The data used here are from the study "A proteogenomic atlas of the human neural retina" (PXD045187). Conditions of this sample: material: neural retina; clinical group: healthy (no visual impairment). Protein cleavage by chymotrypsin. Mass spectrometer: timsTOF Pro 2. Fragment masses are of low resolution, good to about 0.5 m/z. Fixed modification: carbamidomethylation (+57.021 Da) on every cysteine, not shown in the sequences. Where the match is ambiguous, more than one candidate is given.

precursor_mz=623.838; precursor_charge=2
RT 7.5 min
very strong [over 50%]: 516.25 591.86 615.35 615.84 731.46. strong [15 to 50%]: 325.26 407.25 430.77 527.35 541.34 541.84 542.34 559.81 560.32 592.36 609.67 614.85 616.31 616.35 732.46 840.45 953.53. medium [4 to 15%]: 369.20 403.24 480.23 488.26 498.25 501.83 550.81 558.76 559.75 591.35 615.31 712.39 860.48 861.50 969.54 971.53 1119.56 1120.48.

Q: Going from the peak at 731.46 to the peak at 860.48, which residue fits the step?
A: The two peaks differ by 129.02; this matches glutamate (E), residue mass 129.04.

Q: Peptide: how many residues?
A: The peptide is 10 residues long.

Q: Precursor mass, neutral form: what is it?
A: 1245.661 Da = 2 × (m/z − 1.00728).

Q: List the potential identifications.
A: KEEEPVKKIM[+15.9949] 0.99

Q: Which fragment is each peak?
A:
| m/z | ion |
|---|---|
| 369.20 | b(3)-H2O |
| 407.25 | y(3) |
| 430.77 | y(7)^2+ |
| 488.26 | a(4) |
| 498.25 | b(4)-H2O |
| 516.25 | b(4) |
| 541.34 | b(9)^2+ |
| 559.81 | y(9)^2+ |
| 614.85 | precursor-H2O^2+ |
| 712.39 | b(6) |
| 731.46 | y(6) |
| 732.46 | y(6) isotope |
| 840.45 | b(7) |
| 860.48 | y(7) |
| 971.53 | y(8)-H2O |

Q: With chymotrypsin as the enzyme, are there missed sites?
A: There are none.